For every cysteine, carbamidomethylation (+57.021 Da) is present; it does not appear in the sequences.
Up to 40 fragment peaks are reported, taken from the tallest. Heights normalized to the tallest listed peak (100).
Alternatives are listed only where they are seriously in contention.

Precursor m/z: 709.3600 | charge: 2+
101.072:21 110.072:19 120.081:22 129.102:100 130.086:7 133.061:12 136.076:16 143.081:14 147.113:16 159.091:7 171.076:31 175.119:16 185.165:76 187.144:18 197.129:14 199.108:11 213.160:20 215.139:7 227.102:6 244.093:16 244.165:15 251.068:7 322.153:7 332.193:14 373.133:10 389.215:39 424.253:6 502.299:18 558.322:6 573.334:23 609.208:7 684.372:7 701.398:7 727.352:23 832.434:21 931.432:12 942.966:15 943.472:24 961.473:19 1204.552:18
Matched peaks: 101.07 immonium Q; 129.10 y1-H2O; 130.09 y1-NH3; 147.11 y1; 185.17 a2; 213.16 b2; 244.09 int(DQ); 332.19 y3; 373.13 int(DQE); 389.22 y4; 502.30 y5; 573.33 y6; 684.37 y7-NH3; 701.40 y7; 832.43 y8; 943.47 y9-H2O; 961.47 y9; 1204.55 y11
Proposed sequence: VIDQEMQAIGGQK picked at isotope +1 - fairly high
Chemical formula: C59H101N17O21S | Species: Homo sapiens | Observed mass: 1416.705 Da (M+1 peak)

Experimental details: Sample species: Homo sapiens. Sample conditions: material: colon mucosa biopsy (sigmoid); clinical group: healthy control; method: nanoLC C18, Q Exactive Plus, positive DDA, label-free. The protein sample was treated with trypsin for digestion. Fragmentation = HCD.